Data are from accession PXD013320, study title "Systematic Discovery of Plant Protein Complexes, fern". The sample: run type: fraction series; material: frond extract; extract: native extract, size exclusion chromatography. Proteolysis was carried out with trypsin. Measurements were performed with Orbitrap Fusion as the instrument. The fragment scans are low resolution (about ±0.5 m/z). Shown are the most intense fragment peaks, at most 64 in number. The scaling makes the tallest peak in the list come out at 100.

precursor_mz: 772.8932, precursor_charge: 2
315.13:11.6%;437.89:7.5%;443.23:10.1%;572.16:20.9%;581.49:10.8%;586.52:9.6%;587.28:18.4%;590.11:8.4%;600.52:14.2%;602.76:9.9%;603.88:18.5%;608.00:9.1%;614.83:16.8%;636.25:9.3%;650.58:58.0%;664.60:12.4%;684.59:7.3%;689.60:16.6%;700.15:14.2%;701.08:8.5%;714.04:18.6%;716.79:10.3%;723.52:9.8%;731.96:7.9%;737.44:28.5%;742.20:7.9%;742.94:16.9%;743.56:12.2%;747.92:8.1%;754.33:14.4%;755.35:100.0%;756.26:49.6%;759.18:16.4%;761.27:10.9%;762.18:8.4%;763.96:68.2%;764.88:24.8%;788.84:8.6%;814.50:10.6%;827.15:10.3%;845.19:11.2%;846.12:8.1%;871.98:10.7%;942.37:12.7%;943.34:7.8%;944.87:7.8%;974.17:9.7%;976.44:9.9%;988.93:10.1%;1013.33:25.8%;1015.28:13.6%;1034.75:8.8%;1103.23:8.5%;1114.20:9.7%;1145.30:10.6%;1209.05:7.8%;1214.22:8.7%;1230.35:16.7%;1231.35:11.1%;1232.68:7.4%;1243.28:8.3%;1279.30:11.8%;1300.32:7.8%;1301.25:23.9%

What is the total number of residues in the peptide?
Number of residues: 14.

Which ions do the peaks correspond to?
mz,ion
763.96,p-H2O++
1013.33,y9
572.16,y5
1230.35,b11
700.15,y6
942.37,y8
315.13,y3
845.19,b8
1231.35,b11 isotope
827.15,b8-H2O
443.23,y4
943.34,y8 isotope

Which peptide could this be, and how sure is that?
LTDTTAELQEQAPK
Confidence: confident

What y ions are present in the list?
y3, y4, y5, y6, y8 and y9.